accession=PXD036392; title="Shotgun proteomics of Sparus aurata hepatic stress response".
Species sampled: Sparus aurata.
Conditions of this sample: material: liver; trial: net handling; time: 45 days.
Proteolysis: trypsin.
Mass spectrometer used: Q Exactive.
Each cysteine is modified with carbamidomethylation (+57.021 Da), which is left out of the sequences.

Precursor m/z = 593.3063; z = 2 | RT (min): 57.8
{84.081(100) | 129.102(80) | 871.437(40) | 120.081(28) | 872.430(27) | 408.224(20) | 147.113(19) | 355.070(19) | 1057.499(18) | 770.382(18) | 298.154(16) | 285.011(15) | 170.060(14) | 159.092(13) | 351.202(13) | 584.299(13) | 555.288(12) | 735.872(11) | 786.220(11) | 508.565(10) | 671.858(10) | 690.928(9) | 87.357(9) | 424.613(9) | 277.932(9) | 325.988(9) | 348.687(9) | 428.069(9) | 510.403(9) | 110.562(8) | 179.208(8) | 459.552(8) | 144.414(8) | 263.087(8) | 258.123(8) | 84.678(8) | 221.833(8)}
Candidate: KWTGSAFGGFK, probability 0.99
Theoretical neutral mass: 1184.5978 Da
Mass error: +0.2 ppm
Intensity explained: 60%
Cleavages seen: 7 of 10
Protein match: Alcohol dehydrogenase 1-like (LOC115566408, A0A671WYC0)
Location: 345-355
Species: Sparus aurata
Order not shown by the fragments: G4-A6, G9-F10
Annotated peaks:
* 84.081 = imm. K-NH3
* 129.102 = y1-H2O
* 871.437 = y9
* 120.081 = imm. F
* 408.224 = y4
* 147.113 = y1
* 1057.499 = y10
* 770.382 = y8
* 298.154 = b2-NH3
* 159.092 = imm. W
* 351.202 = y3
* 584.299 = p-H2O++
* 555.288 = y5